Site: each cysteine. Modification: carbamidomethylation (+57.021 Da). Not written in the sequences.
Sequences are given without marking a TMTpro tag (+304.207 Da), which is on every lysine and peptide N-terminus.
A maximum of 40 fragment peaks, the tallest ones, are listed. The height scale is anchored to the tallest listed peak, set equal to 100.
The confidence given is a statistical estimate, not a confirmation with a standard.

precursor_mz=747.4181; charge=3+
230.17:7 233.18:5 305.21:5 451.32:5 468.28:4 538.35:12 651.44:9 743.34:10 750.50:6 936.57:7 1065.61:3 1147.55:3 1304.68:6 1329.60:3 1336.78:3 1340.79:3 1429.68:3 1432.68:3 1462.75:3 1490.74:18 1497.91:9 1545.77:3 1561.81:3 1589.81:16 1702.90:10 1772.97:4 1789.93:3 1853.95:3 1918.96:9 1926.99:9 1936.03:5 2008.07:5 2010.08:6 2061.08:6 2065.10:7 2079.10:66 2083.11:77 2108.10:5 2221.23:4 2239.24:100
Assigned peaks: 451.32 = y1; 538.35 = y2; 651.44 = y3; 750.50 = y4; 936.57 = y6; 1065.61 = y7; 1497.91 = y8; 1772.97 = y10; 468.28 = b1; 743.34 = b3; 1304.68 = b5; 1490.74 = b7; 1589.81 = b8; 1702.90 = b9; 1789.93 = b10; 1462.75 = a7; 1561.81 = a8; 305.21 = whole tag
Interpretation: YCDKEGEVISK [very high]
PTMs: only the fixed ones; Formula: C80[13C]21H165N17[15N]6O30S; Theoretical neutral mass: 2239.2340 Da; Precursor mass error: -0.7 ppm; Explained intensity: 29%; Bonds covered: 8 of 10; Source protein: Voltage-dependent L-type calcium channel subunit beta-2 (Cacnb2, Q8VGC3); Taxon: Rattus norvegicus; Residues whose order the peaks leave open: C2-D3, G6-E7

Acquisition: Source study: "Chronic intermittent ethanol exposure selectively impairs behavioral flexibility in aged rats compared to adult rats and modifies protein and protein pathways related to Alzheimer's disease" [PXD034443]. Sample organism: Rattus norvegicus. Sample conditions: material: hippocampus; time: aged (70 weeks old at start); tmt mix: ethanol gavage and water gavage rats; fraction: 2. The digest was prepared with trypsin. The data come from Q Exactive HF.